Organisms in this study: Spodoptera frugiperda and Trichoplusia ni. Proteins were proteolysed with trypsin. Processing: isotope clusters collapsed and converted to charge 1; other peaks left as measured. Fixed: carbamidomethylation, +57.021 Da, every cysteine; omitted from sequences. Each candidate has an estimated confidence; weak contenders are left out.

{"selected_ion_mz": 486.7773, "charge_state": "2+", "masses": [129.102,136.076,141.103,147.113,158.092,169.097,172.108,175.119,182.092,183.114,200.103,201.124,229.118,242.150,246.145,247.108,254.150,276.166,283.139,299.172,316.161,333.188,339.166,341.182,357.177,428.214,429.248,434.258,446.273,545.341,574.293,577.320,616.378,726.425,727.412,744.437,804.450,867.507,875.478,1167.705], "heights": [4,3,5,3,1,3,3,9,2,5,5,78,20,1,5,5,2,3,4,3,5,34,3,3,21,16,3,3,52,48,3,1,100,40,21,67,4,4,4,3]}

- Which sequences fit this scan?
  DLQAVIGTR
Estimated confidence: confident, 99%

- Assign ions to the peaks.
  y1-NH3 158.092, internal QA-CO 172.108, y1 175.119, internal QA 200.103, a2 201.124, b2 229.118, internal LQ 242.150, y2 276.166, internal QAV 299.172, y3-NH3 316.161, y3 333.188, b3-H2O 339.166, b3 357.177, b4 428.214, y4-NH3 429.248, y4 446.273, y5 545.341, y6 616.378, y7-H2O 726.425, y7-NH3 727.412, y7 744.437

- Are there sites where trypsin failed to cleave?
  It has none.